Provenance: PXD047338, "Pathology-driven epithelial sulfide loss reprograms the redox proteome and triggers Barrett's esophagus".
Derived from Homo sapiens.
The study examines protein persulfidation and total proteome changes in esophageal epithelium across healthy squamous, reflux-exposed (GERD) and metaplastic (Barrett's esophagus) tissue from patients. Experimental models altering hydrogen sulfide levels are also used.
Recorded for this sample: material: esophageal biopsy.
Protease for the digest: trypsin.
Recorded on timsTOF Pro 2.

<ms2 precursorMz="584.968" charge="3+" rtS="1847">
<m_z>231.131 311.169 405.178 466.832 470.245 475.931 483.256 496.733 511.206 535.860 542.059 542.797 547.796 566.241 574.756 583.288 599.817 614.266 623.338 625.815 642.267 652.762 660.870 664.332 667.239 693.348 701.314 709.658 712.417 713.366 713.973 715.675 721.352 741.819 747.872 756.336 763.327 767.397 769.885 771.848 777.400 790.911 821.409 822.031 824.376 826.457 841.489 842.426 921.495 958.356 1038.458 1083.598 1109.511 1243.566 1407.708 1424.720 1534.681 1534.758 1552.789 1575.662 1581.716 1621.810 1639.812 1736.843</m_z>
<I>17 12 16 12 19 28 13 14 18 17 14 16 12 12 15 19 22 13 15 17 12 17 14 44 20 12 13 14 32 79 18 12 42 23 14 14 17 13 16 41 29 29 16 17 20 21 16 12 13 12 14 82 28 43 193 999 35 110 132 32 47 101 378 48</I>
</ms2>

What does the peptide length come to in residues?
Peptide length = 15 residues.

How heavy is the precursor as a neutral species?
The value is 1751.882 Da, the product of (m/z − 1.00728) and 3.

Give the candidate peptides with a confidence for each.
1) ISQPEDSRQPNNVIR (confidence 0.99)

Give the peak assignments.
ion	m/z
y6	712.42
y9 +SRQ	1083.60
y10²⁺ +D	599.82
y11²⁺ +E	664.33
y12 +P	1424.72
y13 +Q	1552.79
y14 +S	1639.81
y12-NH3	1407.71
y13-H2O	1534.76
y14-H2O	1621.81
b3-H2O	311.17

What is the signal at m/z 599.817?
The peak at m/z 599.817 is y10²⁺: the last 10 residues (DSRQPNNVIR), charge 2+.

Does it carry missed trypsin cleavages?
It contains 1, located after R8.